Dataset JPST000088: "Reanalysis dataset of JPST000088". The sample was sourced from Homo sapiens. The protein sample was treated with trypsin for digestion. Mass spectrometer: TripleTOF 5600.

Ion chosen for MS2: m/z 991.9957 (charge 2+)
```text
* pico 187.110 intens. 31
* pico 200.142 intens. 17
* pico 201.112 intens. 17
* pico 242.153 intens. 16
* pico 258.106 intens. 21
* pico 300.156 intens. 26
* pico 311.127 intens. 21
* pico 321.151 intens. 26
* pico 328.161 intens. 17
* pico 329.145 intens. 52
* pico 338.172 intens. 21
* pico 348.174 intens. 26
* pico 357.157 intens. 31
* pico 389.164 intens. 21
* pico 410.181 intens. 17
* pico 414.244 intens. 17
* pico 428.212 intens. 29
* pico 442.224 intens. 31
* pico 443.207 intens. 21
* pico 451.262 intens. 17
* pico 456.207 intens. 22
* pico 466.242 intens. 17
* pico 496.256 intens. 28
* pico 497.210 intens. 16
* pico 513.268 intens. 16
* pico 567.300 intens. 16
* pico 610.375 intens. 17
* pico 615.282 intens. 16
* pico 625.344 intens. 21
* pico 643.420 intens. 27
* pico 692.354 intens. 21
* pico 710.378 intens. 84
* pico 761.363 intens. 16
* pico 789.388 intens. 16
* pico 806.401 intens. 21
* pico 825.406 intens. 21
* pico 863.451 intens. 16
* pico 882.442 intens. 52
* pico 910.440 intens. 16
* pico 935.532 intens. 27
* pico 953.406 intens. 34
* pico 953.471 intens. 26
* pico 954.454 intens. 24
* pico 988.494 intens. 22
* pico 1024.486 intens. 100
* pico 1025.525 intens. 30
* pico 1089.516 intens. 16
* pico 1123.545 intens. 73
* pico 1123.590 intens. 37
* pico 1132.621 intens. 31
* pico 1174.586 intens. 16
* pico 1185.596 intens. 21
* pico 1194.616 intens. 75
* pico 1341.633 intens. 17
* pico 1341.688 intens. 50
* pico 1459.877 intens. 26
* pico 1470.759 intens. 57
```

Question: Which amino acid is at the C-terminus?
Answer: Arginine [R].

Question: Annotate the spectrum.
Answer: 1024.486 = y(9); 710.378 = y(5); 1194.616 = y(11); 1123.545 = y(10); 329.145 = b(3); 1341.688 = y(12); 187.110 = a(2); 442.224 = b(4); 428.212 = internal NLAE; 321.151 = y(2)-NH3; 825.406 = y(6); 451.262 = y(3); 513.268 = b(5); 789.388 = b(7)

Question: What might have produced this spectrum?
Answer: DVNLAEFAVAAGDQMLYR
Assignment confidence: near certain, 99%

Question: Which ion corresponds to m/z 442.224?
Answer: The signal at m/z 442.224 is annotated b(4): the first 4 residues (DVNL), charge 1+.